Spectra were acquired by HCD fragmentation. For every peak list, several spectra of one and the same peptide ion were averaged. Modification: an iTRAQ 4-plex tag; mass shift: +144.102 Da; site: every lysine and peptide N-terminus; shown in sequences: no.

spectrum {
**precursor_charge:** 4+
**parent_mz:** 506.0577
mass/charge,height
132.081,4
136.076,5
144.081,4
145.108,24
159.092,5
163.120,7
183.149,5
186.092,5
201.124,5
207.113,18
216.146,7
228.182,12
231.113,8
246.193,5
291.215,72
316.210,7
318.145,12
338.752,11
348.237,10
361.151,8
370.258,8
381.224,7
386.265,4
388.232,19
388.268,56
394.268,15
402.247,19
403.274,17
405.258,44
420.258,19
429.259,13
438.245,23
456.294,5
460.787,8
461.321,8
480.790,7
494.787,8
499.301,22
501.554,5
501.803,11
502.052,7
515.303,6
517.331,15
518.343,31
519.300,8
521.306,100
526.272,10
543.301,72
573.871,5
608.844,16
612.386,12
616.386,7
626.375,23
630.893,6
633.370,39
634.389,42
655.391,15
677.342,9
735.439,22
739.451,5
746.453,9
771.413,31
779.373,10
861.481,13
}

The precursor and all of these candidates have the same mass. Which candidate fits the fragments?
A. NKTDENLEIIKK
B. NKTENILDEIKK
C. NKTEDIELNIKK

Choice B, NKTENILDEIKK.

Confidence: 99%
Fragment assignments:
145.108 tag ion
291.215 y1
338.752 y3++
381.224 b4++
394.268 y4-H2O++
403.274 y4++
438.245 b5++
460.787 y5++
494.787 b6++
501.554 p-H2O++++
501.803 p-NH3++++
502.052 p-NH3++++ M+1
517.331 y6++
573.871 y7++
608.844 b8++
630.893 y8++